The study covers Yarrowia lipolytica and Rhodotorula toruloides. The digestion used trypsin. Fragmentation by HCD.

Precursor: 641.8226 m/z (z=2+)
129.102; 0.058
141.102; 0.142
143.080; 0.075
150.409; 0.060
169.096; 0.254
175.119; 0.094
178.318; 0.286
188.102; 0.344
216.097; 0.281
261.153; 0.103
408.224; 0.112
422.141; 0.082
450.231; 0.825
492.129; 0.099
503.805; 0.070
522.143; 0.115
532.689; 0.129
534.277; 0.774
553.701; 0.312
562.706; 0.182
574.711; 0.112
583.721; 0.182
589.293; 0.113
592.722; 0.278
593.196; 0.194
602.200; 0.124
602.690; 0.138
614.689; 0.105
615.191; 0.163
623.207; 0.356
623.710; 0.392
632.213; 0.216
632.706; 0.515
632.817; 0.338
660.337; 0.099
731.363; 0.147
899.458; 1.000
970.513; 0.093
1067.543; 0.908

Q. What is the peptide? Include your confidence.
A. NTPAPAAAAAADNK [0.99]

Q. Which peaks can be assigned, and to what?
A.
y2	261.153
y6	589.293
y7	660.337
y8	731.363
y10	899.458
y10^2	450.231
y12	1067.543
y12^2	534.277
b2	216.097
y1-18	129.102
a2	188.102
prec-18^2	632.817
int. PA-28	141.102
int. AA	143.080
int. PA	169.096
int. PAPAA	408.224

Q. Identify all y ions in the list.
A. y2, y6, y7, y8, y10 and y12.

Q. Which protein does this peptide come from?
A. Polyadenylate-binding protein (AAT19DRAFT_14549, A0A2T0A8G4, Rhodotorula toruloides), residues 28 to 41; the same sequence is also encoded elsewhere (other genes: 1).

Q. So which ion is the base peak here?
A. The annotation at m/z 899.458 is y10, which stands for the last 10 residues (PAAAAAADNK), charge 1+.

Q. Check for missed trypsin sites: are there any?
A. It has none.